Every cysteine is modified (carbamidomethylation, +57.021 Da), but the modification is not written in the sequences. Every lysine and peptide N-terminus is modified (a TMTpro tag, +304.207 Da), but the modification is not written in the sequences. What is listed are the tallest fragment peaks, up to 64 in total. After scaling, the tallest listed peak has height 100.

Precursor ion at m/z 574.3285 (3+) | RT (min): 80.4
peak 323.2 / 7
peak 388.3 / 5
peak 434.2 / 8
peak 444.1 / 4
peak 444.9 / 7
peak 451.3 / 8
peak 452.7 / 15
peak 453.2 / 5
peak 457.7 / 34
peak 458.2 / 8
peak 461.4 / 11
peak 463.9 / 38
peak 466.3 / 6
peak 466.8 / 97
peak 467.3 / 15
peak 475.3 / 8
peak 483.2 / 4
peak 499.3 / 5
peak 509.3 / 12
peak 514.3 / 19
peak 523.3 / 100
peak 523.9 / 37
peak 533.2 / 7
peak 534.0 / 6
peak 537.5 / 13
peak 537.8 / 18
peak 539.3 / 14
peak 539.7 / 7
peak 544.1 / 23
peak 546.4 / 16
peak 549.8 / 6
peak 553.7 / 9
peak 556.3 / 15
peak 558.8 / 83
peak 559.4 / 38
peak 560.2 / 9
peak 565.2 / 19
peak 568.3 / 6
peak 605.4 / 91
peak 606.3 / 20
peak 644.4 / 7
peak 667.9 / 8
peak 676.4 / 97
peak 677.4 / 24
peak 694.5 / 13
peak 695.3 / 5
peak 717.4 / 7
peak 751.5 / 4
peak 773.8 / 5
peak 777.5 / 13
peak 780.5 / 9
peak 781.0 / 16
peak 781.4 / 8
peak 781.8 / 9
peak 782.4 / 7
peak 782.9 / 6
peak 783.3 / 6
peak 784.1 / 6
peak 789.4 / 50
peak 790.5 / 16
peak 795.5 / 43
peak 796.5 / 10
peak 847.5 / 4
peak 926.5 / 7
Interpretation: EFLTHLAPYGLR (99%)
PTMs: only the fixed ones | Molecular formula: C75[13C]7H126N18[15N]2O20 | Calculated mass: 1719.9633 Da | Intensity explained: 61% | Bond coverage: 7 of 11 | From protein: Macromolecule metabolism, macromolecule synthesis, modification, proteins and peptides-translation and modification (KY5_0511, A0A291Q1C8) | Protein's organism: Streptomyces formicae | Measured neutral mass: 1719.964 Da | Residues the ladder does not order: F2-L3, P8-G10, L11-R12
Marked peaks: 434.2 = b1; 463.9 = y8++; 466.8 = b5++; 514.3 = y9++ or b6-H2O++; 523.3 = b6++; 558.8 = b7++; 605.4 = y5; 606.3 = y5 isotope; 644.4 = y11++; 676.4 = y6; 677.4 = y6 isotope; 694.5 = b3; 695.3 = b3 isotope; 717.4 = b10++; 777.5 = b4-H2O; 789.4 = y7; 790.5 = y7 isotope; 795.5 = b4; 796.5 = b4 isotope; 926.5 = y8

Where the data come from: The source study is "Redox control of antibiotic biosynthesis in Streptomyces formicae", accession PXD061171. Sample organism: Streptomyces formicae. Recorded for this sample: material: whole-cell biomass; medium: SFM agar; time: 5 days growth. Digest: trypsin. Instrument: Orbitrap Eclipse (fragmentation by CID). Fragment m/z values are accurate only to about 0.5.